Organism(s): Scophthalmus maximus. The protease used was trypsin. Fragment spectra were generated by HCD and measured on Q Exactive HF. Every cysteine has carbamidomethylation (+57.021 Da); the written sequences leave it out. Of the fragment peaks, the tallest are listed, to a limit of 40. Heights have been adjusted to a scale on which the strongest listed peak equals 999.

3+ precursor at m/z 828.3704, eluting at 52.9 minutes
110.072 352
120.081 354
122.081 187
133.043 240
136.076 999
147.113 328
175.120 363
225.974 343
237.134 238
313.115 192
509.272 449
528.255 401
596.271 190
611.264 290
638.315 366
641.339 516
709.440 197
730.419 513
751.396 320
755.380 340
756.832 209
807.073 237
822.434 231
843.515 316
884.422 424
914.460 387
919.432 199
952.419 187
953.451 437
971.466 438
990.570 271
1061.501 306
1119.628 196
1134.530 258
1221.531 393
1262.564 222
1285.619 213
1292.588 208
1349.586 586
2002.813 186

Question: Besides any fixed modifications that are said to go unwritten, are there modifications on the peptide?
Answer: Yes. Modification entry: oxidation on M14.

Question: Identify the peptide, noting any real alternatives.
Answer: HGSFVLNESYGACM(+15.99)YLESQFK 99%

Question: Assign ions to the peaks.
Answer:
m/z 147.113: y1
m/z 509.272: y4
m/z 638.315: y5
m/z 751.396: y6
m/z 914.460: y7
m/z 1061.501: y8
m/z 1221.531: y9
m/z 611.264: y9++
m/z 1292.588: y10
m/z 1349.586: y11
m/z 756.832: y12++
m/z 528.255: b5
m/z 641.339: b6
m/z 755.380: b7
m/z 884.422: b8
m/z 971.466: b9
m/z 1134.530: b10
m/z 596.271: b11++
m/z 1262.564: b12
m/z 953.451: b9-H2O
m/z 110.072: H immonium
m/z 120.081: F immonium
m/z 133.043: C(cam) immonium
m/z 136.076: Y immonium

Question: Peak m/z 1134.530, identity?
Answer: What appears at m/z 1134.530 is b10, namely the first 10 residues (HGSFVLNESY), charge 1+.

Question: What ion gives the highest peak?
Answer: That peak, m/z 136.076, is Y immonium: the immonium ion of tyrosine.